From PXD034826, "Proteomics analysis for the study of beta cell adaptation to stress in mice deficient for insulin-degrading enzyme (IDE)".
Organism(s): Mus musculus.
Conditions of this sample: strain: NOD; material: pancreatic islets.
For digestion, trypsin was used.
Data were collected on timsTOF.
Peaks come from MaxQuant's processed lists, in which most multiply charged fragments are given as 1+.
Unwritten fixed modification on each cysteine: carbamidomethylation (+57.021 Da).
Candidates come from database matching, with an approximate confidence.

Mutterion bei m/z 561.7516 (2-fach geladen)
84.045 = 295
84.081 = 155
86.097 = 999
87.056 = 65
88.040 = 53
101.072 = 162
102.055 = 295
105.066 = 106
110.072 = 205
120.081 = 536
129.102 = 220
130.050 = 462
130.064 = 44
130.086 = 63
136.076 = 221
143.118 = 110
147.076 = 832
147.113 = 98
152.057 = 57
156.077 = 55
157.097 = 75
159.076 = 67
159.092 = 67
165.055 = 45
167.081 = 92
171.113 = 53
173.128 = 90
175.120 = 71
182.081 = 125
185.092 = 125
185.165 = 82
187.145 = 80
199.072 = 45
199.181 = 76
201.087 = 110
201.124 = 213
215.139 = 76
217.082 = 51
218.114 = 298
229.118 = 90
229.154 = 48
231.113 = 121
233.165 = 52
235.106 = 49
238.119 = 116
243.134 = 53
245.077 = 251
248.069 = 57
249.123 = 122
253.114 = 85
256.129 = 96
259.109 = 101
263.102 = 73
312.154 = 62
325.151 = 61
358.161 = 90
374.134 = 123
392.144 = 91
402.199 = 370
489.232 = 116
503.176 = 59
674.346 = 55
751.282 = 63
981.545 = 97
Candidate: EFDELSPSAQ
P(correct): 99%
Other possibilities: none found
Modified residues: none
Monoisotopic mass: 1121.4877 Da
Bonds covered: 5 of 9
Taxon: Mus musculus
Measured neutral mass: 1121.489 Da
Cleavage: one end was not made by the enzyme
Residues the ladder does not order: E1-D3, E4-L5, P7-S8
Fragment ions: 84.045 -> immonium E-H2O; 86.097 -> immonium L/I; 88.040 -> immonium D; 101.072 -> immonium Q; 102.055 -> a1; 120.081 -> immonium F; 130.050 -> y1-NH3; 147.076 -> y1; 157.097 -> internal SP-CO; 159.076 -> internal SA; 167.081 -> internal SP-H2O; 173.128 -> internal LS-CO; 185.092 -> internal SP; 201.087 -> y2-NH3; 201.124 -> internal LS; 215.139 -> internal EL-CO; 217.082 -> internal DE-CO; 218.114 -> y2; 235.106 -> internal FD-CO; 238.119 -> internal PSA-H2O; 243.134 -> internal EL; 245.077 -> internal DE; 249.123 -> a2; 256.129 -> internal PSA; 259.109 -> b2-H2O; 263.102 -> internal FD; 358.161 -> internal DEL; 374.134 -> b3-H2O; 392.144 -> b3; 402.199 -> y4; 489.232 -> y5; 503.176 -> b4-H2O